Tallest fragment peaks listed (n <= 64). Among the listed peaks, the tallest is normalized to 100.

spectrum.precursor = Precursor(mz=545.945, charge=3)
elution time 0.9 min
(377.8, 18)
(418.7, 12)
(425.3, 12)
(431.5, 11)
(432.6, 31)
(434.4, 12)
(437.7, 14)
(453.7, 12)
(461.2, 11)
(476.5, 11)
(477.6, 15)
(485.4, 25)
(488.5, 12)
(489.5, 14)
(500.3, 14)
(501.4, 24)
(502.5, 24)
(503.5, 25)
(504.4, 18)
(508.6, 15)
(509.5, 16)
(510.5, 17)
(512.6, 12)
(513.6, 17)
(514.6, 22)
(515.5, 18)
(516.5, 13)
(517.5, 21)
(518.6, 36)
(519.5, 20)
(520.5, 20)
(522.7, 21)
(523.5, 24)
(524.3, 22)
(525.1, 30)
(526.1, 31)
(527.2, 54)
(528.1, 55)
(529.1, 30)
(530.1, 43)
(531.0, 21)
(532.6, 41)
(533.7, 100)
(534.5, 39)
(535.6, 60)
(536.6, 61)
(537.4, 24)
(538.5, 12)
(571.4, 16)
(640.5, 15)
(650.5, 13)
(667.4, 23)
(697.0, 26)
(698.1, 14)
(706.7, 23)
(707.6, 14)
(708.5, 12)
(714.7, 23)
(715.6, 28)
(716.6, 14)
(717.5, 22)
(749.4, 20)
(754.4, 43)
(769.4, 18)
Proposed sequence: [+26.0157]-KGEETPTLSYM[+15.9949]LPK (moderate, 65%)
Assignments:
533.7 y9 2+
754.4 y6
697.0 b12 2+
667.4 y5
769.4 b7
571.4 b5
640.5 b11 2+
434.4 y7 2+

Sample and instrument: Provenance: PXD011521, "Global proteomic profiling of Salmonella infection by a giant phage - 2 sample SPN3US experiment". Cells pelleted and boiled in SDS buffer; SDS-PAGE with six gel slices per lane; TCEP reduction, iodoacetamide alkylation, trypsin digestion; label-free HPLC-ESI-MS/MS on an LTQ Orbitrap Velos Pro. The protease here was trypsin. Analysis was carried out on LTQ Orbitrap Velos. Fragment m/z values are accurate only to about 0.5.